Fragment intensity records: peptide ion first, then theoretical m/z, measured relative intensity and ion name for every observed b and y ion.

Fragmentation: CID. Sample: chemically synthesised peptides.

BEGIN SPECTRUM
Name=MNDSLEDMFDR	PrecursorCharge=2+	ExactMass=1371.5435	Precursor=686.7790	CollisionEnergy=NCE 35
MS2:
[246.09, 8] [b2],
[290.15, 7] [y2],
[342.14, 1] [y5²⁺],
[361.12, 11] [b3],
[437.21, 25] [y3],
[448.15, 10] [b4],
[463.21, 1] [y7²⁺],
[506.72, 1] [y8²⁺],
[561.23, 14] [b5],
[564.24, 2] [y9²⁺],
[568.25, 43] [y4],
[621.26, 10] [y10²⁺],
[683.28, 1] [y5],
[805.30, 13] [b7],
[812.32, 100] [y6],
[925.41, 39] [y7],
[936.34, 8] [b8],
[1012.44, 32] [y8],
[1083.41, 4] [b9],
[1127.47, 51] [y9],
[1198.44, 6] [b10],
[1241.51, 11] [y10]
END SPECTRUM

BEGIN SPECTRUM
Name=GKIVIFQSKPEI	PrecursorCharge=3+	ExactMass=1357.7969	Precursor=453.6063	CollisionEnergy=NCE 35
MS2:
[132.10, 7] [y1],
[186.12, 8] [b2],
[256.18, 4] [b5²⁺],
[261.14, 6] [y2],
[287.17, 5] [y5²⁺],
[299.21, 6] [b3],
[329.72, 48] [b6²⁺],
[351.20, 30] [y6²⁺],
[358.20, 9] [y3],
[393.75, 88] [b7²⁺],
[398.28, 52] [b4],
[424.73, 45] [y7²⁺],
[437.26, 19] [b8²⁺],
[481.27, 26] [y8²⁺],
[486.29, 19] [y4],
[501.31, 11] [b9²⁺],
[511.36, 68] [b5],
[530.81, 12] [y9²⁺],
[549.84, 5] [b10²⁺],
[573.32, 100] [y5],
[587.35, 12] [y10²⁺],
[614.36, 88] [b11²⁺],
[651.40, 1] [y11²⁺],
[658.43, 29] [b6],
[701.38, 30] [y6],
[786.49, 3] [b7],
[848.45, 3] [y7],
[873.52, 1] [b8],
[1001.61, 1] [b9]
END SPECTRUM

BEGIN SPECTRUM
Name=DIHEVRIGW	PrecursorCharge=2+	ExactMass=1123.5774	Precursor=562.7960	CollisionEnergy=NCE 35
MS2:
[205.10, 16] [y1],
[229.12, 1] [b2],
[262.12, 2] [y2],
[266.16, 1] [y4²⁺],
[366.18, 8] [b3],
[375.20, 4] [y3],
[375.70, 4] [b6²⁺],
[380.21, 1] [y6²⁺],
[432.24, 3] [b7²⁺],
[448.74, 100] [y7²⁺],
[460.75, 13] [b8²⁺],
[495.22, 9] [b4],
[505.28, 20] [y8²⁺],
[531.30, 12] [y4],
[594.29, 3] [b5],
[630.37, 13] [y5],
[750.39, 3] [b6],
[759.41, 17] [y6],
[863.47, 2] [b7],
[896.47, 4] [y7],
[920.49, 12] [b8],
[1009.56, 1] [y8]
END SPECTRUM